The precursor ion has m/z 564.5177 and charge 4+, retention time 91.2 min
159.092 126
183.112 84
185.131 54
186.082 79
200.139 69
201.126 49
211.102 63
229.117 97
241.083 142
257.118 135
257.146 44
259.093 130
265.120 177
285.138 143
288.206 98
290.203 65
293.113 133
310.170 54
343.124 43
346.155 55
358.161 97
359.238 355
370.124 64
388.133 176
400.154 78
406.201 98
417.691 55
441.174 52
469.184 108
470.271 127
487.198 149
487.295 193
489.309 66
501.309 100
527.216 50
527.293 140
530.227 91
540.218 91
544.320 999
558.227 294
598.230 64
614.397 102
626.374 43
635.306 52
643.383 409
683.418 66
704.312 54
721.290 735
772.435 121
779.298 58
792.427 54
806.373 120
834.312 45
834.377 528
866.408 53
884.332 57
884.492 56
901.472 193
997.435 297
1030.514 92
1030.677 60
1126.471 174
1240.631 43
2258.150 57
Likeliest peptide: HFDSAYLYEVEEEVGQAIR
How sure: almost certain
Modified residues: none; Chemical formula: C101H147N25O34; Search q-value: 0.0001; Protein: 3-alpha-hydroxysteroid dehydrogenase (Akr1c9, P23457); Residues: 48-66; Taxon: Rattus norvegicus; Order not fixed by the main ion series: H1-F2, I18-R19
Peak labels: internal-EV = 229.12, internal-EE-H2O = 241.08, internal-EE = 259.09, b2 = 285.14, y2 = 288.21, internal-YE = 293.11, internal-EVE = 358.16, y3 = 359.24, internal-EEE-H2O = 370.12, internal-EEE = 388.13, b3 = 400.15, b7++ = 417.69, b4-H2O = 469.18, y4-NH3 = 470.27, b4 = 487.20, y4 = 487.30, y5-NH3 = 527.29, b5-H2O = 540.22, y5 = 544.32, b5 = 558.23, y6-NH3 = 626.37, y6 = 643.38, b6 = 721.29, y7 = 772.44, b7 = 834.38, y8 = 901.47, b8 = 997.44, y9 = 1030.51, b9 = 1126.47, y11-H2O = 1240.63

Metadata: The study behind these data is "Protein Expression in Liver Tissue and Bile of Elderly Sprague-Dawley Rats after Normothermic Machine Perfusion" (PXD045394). Biological source: Rattus norvegicus. Sample details: strain: Sprague-Dawley; material: liver tissue. Cleaved with trypsin. Analysis was carried out on impact II.